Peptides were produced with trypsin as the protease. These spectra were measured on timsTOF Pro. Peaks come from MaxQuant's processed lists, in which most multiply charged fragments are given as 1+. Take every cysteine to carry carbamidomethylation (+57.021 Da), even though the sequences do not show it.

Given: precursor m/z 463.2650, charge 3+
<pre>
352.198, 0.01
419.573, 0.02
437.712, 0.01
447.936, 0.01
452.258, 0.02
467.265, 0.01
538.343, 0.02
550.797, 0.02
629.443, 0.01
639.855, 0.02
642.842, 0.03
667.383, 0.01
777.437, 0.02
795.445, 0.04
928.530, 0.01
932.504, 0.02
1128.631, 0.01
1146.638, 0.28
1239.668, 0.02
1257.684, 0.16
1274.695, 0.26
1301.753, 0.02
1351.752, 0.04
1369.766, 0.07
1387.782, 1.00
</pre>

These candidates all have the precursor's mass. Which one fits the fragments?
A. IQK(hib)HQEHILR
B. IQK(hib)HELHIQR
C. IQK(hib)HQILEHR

Select A (IQK(hib)HQEHILR). Tally of matched b and y ions: 7 for A, 4 for B and 5 for C.

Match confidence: high
Matched peaks: y4 at 538.343, y5 at 667.383, y6 at 795.445, y7 at 932.504, y8 at 1146.638, y9 at 1274.695, b8 2+ at 550.797, y6-H2O at 777.437, y8-H2O at 1128.631, y9-NH3 at 1257.684, b5-H2O 2+ at 352.198, precursor at 1387.782